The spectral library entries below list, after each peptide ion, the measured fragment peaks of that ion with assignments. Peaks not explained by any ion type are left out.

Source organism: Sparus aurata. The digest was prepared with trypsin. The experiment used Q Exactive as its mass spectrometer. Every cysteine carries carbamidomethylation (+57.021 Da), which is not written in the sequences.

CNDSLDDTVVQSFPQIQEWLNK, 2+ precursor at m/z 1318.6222
201.12 70 internal SL
226.12 194 internal PQ
244.13 51 y2-NH3
258.05 50 b2-NH3
258.11 50 internal QE
261.15 234 y2
275.08 132 b2
339.20 93 internal PQI
373.08 83 b3-NH3
374.24 144 y3
390.11 267 b3
444.19 59 internal QEW
459.13 121 b4-H2O
460.11 83 b4-NH3
467.26 109 internal PQIQ
477.14 147 b4
560.32 215 y4
562.23 42 a5
572.21 99 b5-H2O
573.20 57 b5-NH3
590.22 70 b5
596.30 148 internal PQIQE
689.36 189 y5
705.25 148 b6
782.38 82 internal PQIQEW
799.41 53 y6-H2O
800.38 89 y6-NH3
817.42 280 y6
820.27 101 b7
903.31 113 b8-H2O
921.33 115 b8
930.50 107 y7
1002.38 155 b9-H2O
1020.39 78 b9
1101.44 48 b10-H2O
1119.46 59 b10
1138.59 101 y9-NH3
1155.61 999 y9
1302.68 228 y10
1389.71 378 y11
1500.75 221 y12-NH3
1517.77 202 y12
1599.82 57 y13-NH3
1616.84 360 y13
1715.92 117 y14
1816.95 81 y15
1931.99 43 y16
2047.02 89 y17
P(correct): 99%

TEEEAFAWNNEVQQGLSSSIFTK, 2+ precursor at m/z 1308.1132
257.12 218 internal QQ
330.13 497 internal EEA
360.14 286 b3
395.23 584 y3
489.18 250 b4
689.28 390 b6-H2O
769.41 598 y7
939.51 647 y9
1178.61 697 y11-NH3
1195.63 414 y11
1294.71 492 y12
1423.75 353 y13
1537.78 407 y14
1651.82 999 y15
1837.89 560 y16
1908.94 297 y17
P(correct): 99%

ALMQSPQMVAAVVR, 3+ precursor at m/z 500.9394
104.05 478 imm(M)
115.09 113 internal AA-CO
143.08 47 internal AA
143.12 70 internal VA-CO
157.13 382 a2
158.09 422 y1-NH3
171.11 49 internal VA
175.12 269 y1
185.13 215 b2
216.10 52 internal QS
226.12 167 internal PQ
242.15 130 internal VAA
257.16 104 y2-NH3
260.10 135 internal MQ
274.19 79 y2
313.15 68 internal QSP
347.14 73 internal MQS
357.16 52 internal PQM
373.25 138 y3
444.29 375 y4
485.78 61 y9++
515.33 999 y5
531.26 115 b5
614.39 361 y6
745.43 294 y7
756.37 159 b7
873.50 53 y8
887.41 69 b8
970.54 85 y9
1057.58 43 y10
P(correct): 99%